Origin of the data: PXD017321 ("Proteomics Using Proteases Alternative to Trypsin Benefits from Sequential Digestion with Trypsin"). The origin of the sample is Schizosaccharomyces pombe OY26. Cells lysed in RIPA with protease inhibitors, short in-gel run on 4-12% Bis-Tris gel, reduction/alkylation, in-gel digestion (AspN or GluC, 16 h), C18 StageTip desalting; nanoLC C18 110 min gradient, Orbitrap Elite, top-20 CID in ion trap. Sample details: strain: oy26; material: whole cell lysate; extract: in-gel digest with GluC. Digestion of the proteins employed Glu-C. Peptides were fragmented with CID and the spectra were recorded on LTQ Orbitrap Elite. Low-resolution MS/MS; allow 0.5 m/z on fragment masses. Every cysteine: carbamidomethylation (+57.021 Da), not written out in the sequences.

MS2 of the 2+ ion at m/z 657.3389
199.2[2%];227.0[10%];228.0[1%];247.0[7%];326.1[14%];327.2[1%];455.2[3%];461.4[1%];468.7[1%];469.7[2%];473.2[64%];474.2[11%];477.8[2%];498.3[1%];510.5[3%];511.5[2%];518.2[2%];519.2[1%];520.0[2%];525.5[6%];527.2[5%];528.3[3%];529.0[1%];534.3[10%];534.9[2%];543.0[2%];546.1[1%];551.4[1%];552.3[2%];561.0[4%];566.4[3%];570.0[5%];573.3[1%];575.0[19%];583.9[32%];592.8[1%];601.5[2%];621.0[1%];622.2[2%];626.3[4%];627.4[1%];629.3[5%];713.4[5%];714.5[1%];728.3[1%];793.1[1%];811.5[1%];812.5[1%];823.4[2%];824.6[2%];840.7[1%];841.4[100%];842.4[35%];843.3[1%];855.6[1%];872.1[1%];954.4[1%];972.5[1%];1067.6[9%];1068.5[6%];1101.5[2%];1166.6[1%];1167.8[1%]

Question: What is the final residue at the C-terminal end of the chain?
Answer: Glutamate [E].

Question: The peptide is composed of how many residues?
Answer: It has 11 residues.

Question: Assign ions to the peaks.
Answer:
247.0,y_2
473.2,y_4
626.3,b_5
713.4,b_6
841.4,b_7
469.7,b_8^2
1067.6,b_9
534.3,b_9^2
583.9,b_10^2
455.2,y_4-H2O
477.8,y_8-H2O^2
823.4,b_7-H2O
575.0,b_10-H2O^2
474.2,y_4 iso1
627.4,b_5 iso1
714.5,b_6 iso1
842.4,b_7 iso1
1068.5,b_9 iso1

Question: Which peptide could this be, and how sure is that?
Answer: IVERQSQPEVE - very strong, 99%

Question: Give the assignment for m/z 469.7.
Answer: m/z 469.7 is due to b_8^2, that is, the first 8 residues (IVERQSQP), charge 2+.